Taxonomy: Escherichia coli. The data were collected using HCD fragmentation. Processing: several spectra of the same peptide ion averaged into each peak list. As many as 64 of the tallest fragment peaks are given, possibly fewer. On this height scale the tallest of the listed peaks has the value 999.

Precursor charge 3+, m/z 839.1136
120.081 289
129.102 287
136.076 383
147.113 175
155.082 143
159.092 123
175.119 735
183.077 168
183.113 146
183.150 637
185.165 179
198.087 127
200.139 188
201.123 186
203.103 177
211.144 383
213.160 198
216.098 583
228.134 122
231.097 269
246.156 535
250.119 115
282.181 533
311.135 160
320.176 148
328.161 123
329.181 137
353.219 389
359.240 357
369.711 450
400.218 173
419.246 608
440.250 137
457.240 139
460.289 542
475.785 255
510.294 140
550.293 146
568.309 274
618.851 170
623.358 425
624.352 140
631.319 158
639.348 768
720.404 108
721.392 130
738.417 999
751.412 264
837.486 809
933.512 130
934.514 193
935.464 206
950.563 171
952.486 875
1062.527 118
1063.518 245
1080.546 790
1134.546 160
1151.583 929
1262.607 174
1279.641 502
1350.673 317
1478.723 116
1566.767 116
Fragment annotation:
175.12: y1
246.16: y2
359.24: y3
460.29: y4
623.36: y5
751.41: y6
952.49: y8
1080.55: y9
1151.58: y10
1279.64: y11
1350.67: y12
211.14: b2
282.18: b3
353.22: b4
440.25: b5
568.31: b6
639.35: b7
738.42: b8
837.49: b9
950.56: b10
935.46: y8-NH3
1062.53: y9-H2O
1063.52: y9-NH3
1134.55: y10-NH3
1262.61: y11-NH3
631.32: y11-H2O 2+
720.40: b8-H2O
721.39: b8-NH3
183.15: a2
183.11: int. LS-H2O
185.17: int. VL-CO
198.09: int. SQ-H2O
201.12: int. LS
213.16: int. VL
216.10: int. SQ
328.16: int. QAQ
329.18: int. LSQ
400.22: int. LSQA
136.08: immonium Y
624.35: y5 iso1
Sequence: PIAASQAVVLSQAQAQNSQYTLAR 99%
Modifications: none | Molecular formula: C108H179N33O36 | Bonds covered: 20 of 23 | Source protein: Flagellar hook-associated protein 3 (flgL, P29744) | Taxon: Escherichia coli